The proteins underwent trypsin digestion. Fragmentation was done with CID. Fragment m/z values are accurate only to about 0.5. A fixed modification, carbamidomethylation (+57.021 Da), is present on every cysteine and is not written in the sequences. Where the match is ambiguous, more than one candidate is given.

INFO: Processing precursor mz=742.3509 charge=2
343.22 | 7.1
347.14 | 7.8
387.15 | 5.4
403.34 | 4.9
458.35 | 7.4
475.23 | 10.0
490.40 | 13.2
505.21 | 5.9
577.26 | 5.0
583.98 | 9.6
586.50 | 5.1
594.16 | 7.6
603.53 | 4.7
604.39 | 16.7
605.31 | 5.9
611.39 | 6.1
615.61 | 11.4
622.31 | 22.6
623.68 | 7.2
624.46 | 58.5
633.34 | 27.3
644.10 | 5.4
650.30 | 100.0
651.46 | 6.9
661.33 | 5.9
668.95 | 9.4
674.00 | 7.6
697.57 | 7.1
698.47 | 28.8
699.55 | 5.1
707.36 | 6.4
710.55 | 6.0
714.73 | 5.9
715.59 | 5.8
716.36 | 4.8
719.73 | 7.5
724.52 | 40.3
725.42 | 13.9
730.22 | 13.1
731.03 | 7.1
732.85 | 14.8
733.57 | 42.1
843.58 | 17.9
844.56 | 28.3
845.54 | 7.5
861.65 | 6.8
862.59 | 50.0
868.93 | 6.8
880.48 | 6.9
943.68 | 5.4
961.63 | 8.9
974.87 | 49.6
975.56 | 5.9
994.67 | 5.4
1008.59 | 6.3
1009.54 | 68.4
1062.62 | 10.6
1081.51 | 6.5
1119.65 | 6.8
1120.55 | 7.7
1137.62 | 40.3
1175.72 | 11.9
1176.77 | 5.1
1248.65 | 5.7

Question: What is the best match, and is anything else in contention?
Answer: FAQQFEENSTFK[Label:13C(6)15N(2)], near certain, 99%

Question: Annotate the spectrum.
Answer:
1009.54 y8
624.46 y10-H2O²⁺
862.59 y7
1137.62 y9
844.56 y7-H2O
633.34 y10²⁺
622.31 b5
604.39 y5 or b5-H2O
490.40 y4
475.23 b4
668.95 y11²⁺
347.14 b3
1120.55 y9-NH3
458.35 b4-NH3
880.48 b7
1119.65 y9-H2O
1081.51 b9
1248.65 y10-NH3
994.67 b8
586.50 y5-H2O
403.34 y3

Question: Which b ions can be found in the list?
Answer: b3, b4, b5, b7, b8 and b9.

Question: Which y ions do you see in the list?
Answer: y3, y4, y7, y8, y9, y10 and y11.

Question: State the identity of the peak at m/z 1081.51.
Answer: m/z 1081.51 is labelled b9, which refers to the first 9 residues (FAQQFEENS), charge 1+.

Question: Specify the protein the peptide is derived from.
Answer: Probable tRNA sulfurtransferase (thiI, A6QHP9), residues 96 to 107.